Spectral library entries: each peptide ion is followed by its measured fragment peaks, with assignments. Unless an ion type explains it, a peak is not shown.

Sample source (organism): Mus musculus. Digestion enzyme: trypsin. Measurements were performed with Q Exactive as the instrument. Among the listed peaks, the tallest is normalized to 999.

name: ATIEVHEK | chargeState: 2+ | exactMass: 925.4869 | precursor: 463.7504
    86.097 <999> Imm-L/I
    641.324 <609> y5
    145.097 <590> a2
    110.072 <524> Imm-H
    754.408 <431> y6
    173.092 <420> b2
    187.144 <381> int. TI-CO
    413.213 <265> y3
    147.113 <244> y1
    377.708 <242> y6++
    512.280 <234> y4
    215.139 <165> int. TI
    268.165 <158> b3-H2O
    129.102 <146> y1-H2O
    84.081 <140> Imm-K-NH3
    130.086 <122> y1-NH3
    366.176 <114> int. EVH
    72.081 <108> Imm-V
    428.232 <106> y7++
    276.154 <104> y2
    623.316 <101> y5-H2O
    237.134 <96> int. VH
    454.745 <96> p-H2O++
    74.061 <95> Imm-T
    267.109 <88> int. HE
    155.081 <75> b2-H2O
    197.127 <66> int. TI-H2O
    479.262 <63> int. IEVH
    243.133 <58> int. IE
    495.218 <53> int. EVHE
    258.143 <53> y2-H2O
    368.702 <49> y6-H2O++
    855.456 <47> y7
    102.055 <38> Imm-E
Est. probability: 99%

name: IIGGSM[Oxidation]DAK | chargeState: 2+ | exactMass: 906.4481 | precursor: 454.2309
    86.097 <999> Imm-L/I
    199.180 <697> a2
    681.286 <396> y7
    617.287 <212> y7-CH4SO
    227.175 <131> b2
    218.149 <63> y2
    794.371 <60> y8
    730.370 <23> y8-CH4SO
    333.177 <20> y3
    624.265 <17> y6
    129.102 <17> y1-H2O
    84.081 <12> Imm-K-NH3
    397.688 <12> y8++
    663.270 <12> y7-H2O
    480.210 <11> y4
    171.112 <10> int. IG
Est. probability: 99%

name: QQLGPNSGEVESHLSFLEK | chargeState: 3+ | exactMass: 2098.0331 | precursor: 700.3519
    865.426 <999> y16++
    694.349 <884> p-H2O+++
    240.097 <797> b2-NH3
    837.418 <714> y15++ iso1
    836.911 <602> y15++
    922.465 <552> y17++ iso1
    257.124 <509> b2
    623.343 <487> y5
    921.961 <400> y17++
    1089.558 <400> y9
    960.520 <388> y8
    353.180 <376> b3-NH3
    893.408 <374> b9-H2O
    212.103 <368> int. PN
    239.114 <357> b2-H2O
    147.112 <350> y1
    736.420 <319> y6
    731.366 <294> y13++
    857.414 <288> y16-NH3++ iso1
    1188.621 <281> y10
    873.480 <277> y7
    389.239 <254> y3
    242.149 <248> int. QL
    276.155 <217> y2
    1461.710 <193> y13
    536.307 <186> y4
    856.917 <185> y16-NH3++
    352.197 <185> b3-H2O
    788.388 <184> y14++
    1374.696 <183> y12
    410.204 <182> b4-NH3
    828.407 <169> y15-NH3++
    258.145 <167> y2-H2O
    370.209 <167> b3
    687.850 <162> y12++
    155.081 <142> int. GP
    894.400 <140> b9-NH3
    913.450 <132> y17-NH3++
    269.124 <130> int. GPN
Est. probability: 99%

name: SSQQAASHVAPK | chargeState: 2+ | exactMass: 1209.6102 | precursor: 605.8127
    101.071 <999> Imm-Q
    244.166 <691> y2
    510.270 <410> y10-NH3++
    315.202 <350> y3
    780.439 <349> y8
    709.398 <333> y7
    908.490 <271> y9
    84.045 <200> Imm-Q-NH3
    129.102 <197> y1-H2O
    147.113 <184> y1
    891.471 <178> y9-NH3
    84.082 <168> Imm-K-NH3
    509.773 <160> y10-H2O++
    175.072 <155> b2
    147.077 <152> a2
    285.118 <142> b3-H2O
    431.186 <130> b4
    638.358 <119> y6
    157.061 <117> b2-H2O
    226.153 <105> y2-H2O
    395.204 <101> int. ASHV
    967.460 <99> b10
    896.423 <97> b9
    551.328 <77> y5
    110.072 <73> Imm-H
    1019.522 <63> y10-NH3
Est. probability: 99%

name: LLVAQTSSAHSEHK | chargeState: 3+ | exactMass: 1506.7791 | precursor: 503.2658
    199.180 <999> a2
    227.175 <554> b2
    591.777 <398> y11++
    641.312 <354> y12++
    547.748 <277> y10-NH3++
    983.453 <258> y9
    171.112 <222> int. VA
    547.252 <195> y10-H2O++
    882.403 <189> y8
    284.171 <175> y2
    147.113 <164> y1
    582.772 <157> y11-H2O++
    200.103 <138> int. AQ
    143.118 <138> int. VA-CO
    230.113 <128> int. QT
    129.102 <122> y1-H2O
    492.230 <112> y9++
    795.381 <109> y7
    110.072 <109> Imm-H
    632.311 <108> y12-H2O++
    637.305 <102> y5
    185.164 <96> int. LV-CO
    500.246 <81> y4
    266.161 <76> y2-H2O
    556.261 <75> y10++
    130.087 <75> y1-NH3
    299.173 <63> int. VAQ
    1111.516 <63> y10
    213.159 <63> int. LV
Est. probability: 99%